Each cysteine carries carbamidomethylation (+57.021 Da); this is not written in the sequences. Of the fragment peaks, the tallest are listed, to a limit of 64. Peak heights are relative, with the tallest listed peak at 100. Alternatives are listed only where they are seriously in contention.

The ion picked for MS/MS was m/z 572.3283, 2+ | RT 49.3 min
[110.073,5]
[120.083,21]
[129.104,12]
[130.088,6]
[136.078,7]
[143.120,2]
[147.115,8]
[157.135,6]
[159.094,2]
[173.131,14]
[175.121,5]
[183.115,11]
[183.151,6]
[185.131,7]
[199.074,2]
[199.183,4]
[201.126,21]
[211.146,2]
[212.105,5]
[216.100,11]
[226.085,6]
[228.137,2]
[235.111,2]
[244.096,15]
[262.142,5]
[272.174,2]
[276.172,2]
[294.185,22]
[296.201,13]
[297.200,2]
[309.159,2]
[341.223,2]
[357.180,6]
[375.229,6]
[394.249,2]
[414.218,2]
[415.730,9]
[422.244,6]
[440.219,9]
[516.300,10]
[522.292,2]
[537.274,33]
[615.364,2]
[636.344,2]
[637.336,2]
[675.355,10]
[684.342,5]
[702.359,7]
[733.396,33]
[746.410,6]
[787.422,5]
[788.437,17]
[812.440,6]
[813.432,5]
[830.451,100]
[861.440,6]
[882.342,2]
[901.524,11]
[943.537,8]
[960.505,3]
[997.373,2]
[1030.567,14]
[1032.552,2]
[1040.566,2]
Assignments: 147.12 [y1 +K]; 294.19 [y2 +F]; 636.34 [y5 +NLD]; 733.40 [y6 +P]; 830.45 [y7 +P]; 415.73 [y7++]; 943.54 [y8 +L]; 1030.57 [y9 +S]; 201.13 [b2 +IS]; 129.10 [y1-H2O]; 130.09 [y1-NH3]; 276.17 [y2-H2O]; 812.44 [y7-H2O]; 813.43 [y7-NH3]; 183.12 [b2-H2O]; 296.20 [b3-H2O]; 173.13 [a2]; 183.15 [int. LP-CO]; 211.15 [int. LP]; 212.11 [int. PN]; 228.14 [int. NL]; 309.16 [int. PPN]; 422.24 [int. LPPN]; 440.22 [int. PNLD]; 537.27 [int. PPNLD]; 684.34 [int. PPNLDF]; 120.08 [F immonium]
Top hit: ISLPPNLDFK 0.99
Mods: none; Monoisotopic mass: 1142.6336 Da; Explained intensity: 66%; Backbone bonds with an ion: 7 of 9; Protein: Tubulin monoglycylase TTLL3 (TTLL3, Q9Y4R7); Measured neutral mass: 1142.642 Da; Order not shown by the fragments: N6-D8

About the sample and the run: The specimen is from Homo sapiens. Fragmentation technique: HCD.